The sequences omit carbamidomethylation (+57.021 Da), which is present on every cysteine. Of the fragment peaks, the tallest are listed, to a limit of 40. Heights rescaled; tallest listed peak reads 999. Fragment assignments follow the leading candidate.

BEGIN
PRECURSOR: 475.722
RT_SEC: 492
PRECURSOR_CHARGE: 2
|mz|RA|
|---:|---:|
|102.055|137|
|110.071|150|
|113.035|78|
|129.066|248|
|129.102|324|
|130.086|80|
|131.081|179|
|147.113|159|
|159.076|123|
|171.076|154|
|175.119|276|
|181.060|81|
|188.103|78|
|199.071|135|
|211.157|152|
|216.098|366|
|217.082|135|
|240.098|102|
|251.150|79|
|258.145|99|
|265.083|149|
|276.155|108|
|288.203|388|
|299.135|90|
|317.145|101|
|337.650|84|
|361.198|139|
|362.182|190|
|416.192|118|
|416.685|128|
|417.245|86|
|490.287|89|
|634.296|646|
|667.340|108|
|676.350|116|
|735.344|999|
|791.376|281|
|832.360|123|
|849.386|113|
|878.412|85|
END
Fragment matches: 175.119: y1 +R, 288.203: y2 +L, 417.245: y3 +E, 634.296: y5 +CG, 735.344: y6 +T, 849.386: y7 +N, 216.098: b2 +TN, 317.145: b3 +T, 832.360: y7-NH3, 416.192: y7-H2O++, 416.685: y7-NH3++, 199.071: b2-NH3, 299.135: b3-H2O, 188.103: a2, 102.055: imm. E
ID: TNTCGELR 0.99
Modifications: only the fixed ones
Monoisotopic mass: 949.4287 Da
Protein match: Aspartate--tRNA ligase, mitochondrial (DARS2, Q6PI48)
Taxon: Homo sapiens
Observed mass: 949.429 Da
Order not shown by the fragments: C4-G5

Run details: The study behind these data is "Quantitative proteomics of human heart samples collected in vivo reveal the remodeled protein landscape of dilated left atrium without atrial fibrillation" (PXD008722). Sample from Homo sapiens. Conditions of this sample: material: right atrium biopsy; clinical group: mitral valve regurgitation; fraction: 5. Peptides were generated by digestion with trypsin. The measurements used Q Exactive as the mass spectrometer and HCD for fragmentation.